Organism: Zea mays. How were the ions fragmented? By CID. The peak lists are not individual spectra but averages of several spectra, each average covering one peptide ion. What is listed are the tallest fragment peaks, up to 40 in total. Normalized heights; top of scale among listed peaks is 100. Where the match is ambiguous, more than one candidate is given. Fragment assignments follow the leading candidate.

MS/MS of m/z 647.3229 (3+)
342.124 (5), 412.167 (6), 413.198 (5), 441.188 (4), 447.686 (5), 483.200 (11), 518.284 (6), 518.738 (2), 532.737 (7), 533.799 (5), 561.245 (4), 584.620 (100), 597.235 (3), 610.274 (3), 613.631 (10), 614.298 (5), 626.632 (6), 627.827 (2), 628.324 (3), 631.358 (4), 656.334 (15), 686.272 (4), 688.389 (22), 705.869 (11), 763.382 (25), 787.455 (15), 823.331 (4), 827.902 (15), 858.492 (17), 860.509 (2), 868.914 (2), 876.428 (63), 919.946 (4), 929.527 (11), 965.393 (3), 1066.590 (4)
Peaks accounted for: 342.124 = int(PED), 441.188 = int(PEDV), 518.284 = y4+, 533.799 = y10++, 584.620 = y17+++, 613.631 = y18+++, 627.827 = y12++, 628.324 = y12++ isotope, 656.334 = y13++, 688.389 = y6+, 705.869 = y14++, 763.382 = y15++, 787.455 = y7+, 827.902 = y16++, 858.492 = y8+, 876.428 = y17++, 919.946 = y18++, 929.527 = y9+, 1066.590 = y10+
ID: TSPEDVGGMHAAVGILTER
Match probability: 99%
PTMs: none
Intensity explained: 82%
Cleavages seen: 13 of 18
Protein: Pyruvate, phosphate dikinase 1, chloroplastic (PPDK1, P11155)
Protein positions: 505-523
Organism: Zea mays
Order taken from the database: G8-M9, G14-I15, L16-R19